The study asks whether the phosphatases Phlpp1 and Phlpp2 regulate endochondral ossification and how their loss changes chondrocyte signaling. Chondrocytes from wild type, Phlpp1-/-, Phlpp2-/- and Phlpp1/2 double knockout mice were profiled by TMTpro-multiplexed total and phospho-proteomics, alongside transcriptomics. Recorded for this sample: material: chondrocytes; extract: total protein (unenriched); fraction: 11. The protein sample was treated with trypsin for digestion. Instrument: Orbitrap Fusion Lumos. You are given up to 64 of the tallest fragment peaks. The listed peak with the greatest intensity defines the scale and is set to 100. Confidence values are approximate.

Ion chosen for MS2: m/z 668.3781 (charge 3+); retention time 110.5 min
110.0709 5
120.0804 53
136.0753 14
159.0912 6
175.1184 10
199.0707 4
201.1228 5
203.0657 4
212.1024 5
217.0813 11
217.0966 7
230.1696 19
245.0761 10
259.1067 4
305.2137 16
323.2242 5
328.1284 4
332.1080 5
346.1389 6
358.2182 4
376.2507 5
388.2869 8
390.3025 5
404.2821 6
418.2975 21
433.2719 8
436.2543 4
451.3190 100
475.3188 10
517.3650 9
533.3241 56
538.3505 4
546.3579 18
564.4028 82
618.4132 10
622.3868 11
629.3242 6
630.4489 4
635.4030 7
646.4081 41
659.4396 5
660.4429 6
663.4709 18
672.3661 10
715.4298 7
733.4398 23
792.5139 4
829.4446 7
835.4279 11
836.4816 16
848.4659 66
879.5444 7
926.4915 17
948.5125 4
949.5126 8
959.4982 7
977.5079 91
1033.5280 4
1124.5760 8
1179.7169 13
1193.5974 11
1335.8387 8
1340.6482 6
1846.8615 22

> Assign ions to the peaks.
y1 (451.3190); y2 (564.4028); y3 (663.4709); y4 (792.5139); y5 (879.5444); b1 (418.2975); b2 (533.3241); b3 (646.4081); b4 (733.4398); b5 (848.4659); b6 (977.5079); b7 (1124.5760); b9 (1340.6482); b4-H2O (715.4298); b6-H2O (959.4982); b8-H2O (1193.5974); a1 (390.3025); a3 (618.4132); a6 (949.5126); internal SE-H2O (199.0707); internal IS (201.1228); internal SD (203.0657); internal SE (217.0813); internal DE (245.0761); internal SDE (332.1080); imm. F (120.0804); tag ion (305.2137)

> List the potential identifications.
#1 [TMTpro]-LDISDEFSEVIK[TMTpro]: 0.99